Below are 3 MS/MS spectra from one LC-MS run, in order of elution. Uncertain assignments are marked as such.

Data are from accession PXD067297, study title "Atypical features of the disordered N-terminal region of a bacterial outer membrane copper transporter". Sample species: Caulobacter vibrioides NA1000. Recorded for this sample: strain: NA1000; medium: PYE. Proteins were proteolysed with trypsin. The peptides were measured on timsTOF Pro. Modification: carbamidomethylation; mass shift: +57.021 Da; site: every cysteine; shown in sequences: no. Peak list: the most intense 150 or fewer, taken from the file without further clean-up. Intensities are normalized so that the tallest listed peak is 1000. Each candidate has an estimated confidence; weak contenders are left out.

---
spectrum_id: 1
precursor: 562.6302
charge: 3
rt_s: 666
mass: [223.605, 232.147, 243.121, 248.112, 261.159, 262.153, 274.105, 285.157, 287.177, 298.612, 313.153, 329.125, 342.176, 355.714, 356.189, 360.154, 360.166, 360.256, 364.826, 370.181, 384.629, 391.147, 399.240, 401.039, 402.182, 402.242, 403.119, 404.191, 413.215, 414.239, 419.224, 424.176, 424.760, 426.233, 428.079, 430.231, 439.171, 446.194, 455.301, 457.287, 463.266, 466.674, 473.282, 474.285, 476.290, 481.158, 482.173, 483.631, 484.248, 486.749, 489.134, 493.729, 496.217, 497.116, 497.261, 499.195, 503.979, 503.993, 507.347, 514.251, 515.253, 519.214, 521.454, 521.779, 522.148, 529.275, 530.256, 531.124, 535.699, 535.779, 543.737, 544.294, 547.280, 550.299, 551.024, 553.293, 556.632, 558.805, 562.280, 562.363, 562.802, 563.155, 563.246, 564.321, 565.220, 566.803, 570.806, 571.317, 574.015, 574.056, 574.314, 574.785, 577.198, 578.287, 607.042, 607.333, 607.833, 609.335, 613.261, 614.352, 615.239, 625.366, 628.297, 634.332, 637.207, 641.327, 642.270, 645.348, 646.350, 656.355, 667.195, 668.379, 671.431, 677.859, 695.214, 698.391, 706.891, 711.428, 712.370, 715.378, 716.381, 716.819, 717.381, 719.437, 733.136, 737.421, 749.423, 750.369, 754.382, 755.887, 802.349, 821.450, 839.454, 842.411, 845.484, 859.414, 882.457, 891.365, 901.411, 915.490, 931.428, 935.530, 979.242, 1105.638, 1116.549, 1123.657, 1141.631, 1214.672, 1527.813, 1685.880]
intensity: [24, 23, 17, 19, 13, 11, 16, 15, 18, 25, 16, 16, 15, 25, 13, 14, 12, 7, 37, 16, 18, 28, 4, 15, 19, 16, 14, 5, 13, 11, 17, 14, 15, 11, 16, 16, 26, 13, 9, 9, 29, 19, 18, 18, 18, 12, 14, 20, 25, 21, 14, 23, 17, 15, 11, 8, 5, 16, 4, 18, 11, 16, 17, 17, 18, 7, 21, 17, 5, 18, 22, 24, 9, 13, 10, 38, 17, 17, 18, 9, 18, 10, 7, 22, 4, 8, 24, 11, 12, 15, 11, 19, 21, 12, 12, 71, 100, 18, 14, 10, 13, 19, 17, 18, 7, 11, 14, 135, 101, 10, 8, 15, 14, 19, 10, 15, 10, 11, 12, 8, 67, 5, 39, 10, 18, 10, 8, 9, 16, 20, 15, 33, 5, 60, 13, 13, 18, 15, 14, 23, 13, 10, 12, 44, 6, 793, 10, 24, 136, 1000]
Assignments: [(261.16, "y3"), (274.11, "b3"), (414.24, "y9-H2O^2+"), (419.22, "y5"), (529.28, "y6-H2O"), (530.26, "y6-NH3"), (547.28, "y6"), (550.30, "y12-NH3^2+"), (556.63, "precursor-H2O^3+"), (558.81, "y12^2+"), (607.33, "y13^2+"), (607.83, "y13^2+ iso1"), (634.33, "b13^2+"), (641.33, "b7"), (677.86, "b14^2+"), (698.39, "y15-NH3^2+"), (706.89, "y15^2+"), (712.37, "b8"), (755.89, "y16-NH3^2+"), (845.48, "y9"), (1527.81, "y16"), (1685.88, "precursor")]
Assignment: SADAKPAAEKAVQSAGGK, 55%; else anything else, 45%
Measured neutral mass: 1684.869 Da

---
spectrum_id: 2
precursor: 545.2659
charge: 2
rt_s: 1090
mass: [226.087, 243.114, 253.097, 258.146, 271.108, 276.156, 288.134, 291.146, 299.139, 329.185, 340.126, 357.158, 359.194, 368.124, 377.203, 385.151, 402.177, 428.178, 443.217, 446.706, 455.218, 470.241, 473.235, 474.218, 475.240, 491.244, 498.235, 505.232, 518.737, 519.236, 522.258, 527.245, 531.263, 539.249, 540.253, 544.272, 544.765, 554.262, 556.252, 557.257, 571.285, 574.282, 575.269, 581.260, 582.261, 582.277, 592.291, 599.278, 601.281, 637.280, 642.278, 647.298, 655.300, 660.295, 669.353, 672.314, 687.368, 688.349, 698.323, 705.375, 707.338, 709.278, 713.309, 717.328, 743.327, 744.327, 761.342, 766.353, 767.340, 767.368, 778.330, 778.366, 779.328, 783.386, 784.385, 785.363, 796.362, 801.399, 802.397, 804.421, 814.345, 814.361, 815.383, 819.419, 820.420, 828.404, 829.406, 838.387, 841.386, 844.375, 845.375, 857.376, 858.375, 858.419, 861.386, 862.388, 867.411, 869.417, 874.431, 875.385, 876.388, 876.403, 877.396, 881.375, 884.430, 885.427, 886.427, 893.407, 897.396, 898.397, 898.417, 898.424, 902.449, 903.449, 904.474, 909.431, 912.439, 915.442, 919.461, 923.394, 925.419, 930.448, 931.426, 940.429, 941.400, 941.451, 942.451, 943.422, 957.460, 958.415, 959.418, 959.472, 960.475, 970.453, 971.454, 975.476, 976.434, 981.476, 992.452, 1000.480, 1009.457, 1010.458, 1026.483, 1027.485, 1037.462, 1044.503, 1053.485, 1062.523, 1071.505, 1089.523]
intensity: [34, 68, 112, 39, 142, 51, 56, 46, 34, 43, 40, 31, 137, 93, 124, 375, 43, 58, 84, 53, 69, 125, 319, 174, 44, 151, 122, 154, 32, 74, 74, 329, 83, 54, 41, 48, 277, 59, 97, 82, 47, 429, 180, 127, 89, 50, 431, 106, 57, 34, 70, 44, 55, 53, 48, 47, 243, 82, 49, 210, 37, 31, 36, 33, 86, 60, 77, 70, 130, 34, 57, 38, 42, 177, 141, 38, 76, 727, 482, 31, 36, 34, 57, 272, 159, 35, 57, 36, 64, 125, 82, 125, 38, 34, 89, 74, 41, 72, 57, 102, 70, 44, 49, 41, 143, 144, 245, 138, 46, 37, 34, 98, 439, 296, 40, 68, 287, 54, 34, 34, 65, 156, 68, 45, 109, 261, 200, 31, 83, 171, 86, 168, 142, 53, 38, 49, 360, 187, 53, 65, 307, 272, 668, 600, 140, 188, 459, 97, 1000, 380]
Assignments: no assignments
Assignment: unidentified
Measured neutral mass: 1088.517 Da

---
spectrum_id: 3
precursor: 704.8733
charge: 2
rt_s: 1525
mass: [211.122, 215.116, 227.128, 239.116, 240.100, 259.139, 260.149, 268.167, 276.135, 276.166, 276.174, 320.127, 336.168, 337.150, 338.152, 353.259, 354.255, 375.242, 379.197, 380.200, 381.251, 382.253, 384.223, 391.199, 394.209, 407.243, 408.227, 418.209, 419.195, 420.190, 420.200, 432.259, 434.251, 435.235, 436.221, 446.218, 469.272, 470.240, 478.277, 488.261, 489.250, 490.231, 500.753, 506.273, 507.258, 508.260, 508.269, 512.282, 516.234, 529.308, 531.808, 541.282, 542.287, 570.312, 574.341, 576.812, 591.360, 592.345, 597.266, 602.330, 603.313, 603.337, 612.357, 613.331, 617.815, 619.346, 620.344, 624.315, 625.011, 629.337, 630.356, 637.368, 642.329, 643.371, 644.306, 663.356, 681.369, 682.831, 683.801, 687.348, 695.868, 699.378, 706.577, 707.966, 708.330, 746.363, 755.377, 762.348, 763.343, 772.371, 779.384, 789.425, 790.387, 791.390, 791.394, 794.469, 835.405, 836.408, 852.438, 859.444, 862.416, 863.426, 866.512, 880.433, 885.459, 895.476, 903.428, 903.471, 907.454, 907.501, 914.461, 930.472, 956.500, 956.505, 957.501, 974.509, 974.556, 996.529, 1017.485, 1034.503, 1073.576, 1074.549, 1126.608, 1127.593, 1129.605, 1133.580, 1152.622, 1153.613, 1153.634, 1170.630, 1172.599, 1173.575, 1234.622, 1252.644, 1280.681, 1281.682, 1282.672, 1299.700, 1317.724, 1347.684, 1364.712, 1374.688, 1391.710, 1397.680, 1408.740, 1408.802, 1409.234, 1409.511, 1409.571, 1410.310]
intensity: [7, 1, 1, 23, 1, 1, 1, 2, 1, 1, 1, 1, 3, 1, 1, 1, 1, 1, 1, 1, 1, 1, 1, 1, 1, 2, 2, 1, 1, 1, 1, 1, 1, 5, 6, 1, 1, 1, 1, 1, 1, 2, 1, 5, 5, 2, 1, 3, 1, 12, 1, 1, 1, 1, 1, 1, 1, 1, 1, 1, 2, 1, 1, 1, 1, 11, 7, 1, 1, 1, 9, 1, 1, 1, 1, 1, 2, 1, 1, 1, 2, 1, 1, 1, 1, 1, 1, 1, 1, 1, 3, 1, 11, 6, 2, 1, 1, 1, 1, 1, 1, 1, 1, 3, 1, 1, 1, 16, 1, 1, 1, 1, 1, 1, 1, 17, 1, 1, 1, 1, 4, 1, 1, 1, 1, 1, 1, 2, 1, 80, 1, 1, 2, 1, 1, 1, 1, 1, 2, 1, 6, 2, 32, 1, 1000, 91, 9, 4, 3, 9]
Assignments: no assignments
Assignment: none found
Measured neutral mass: 1407.732 Da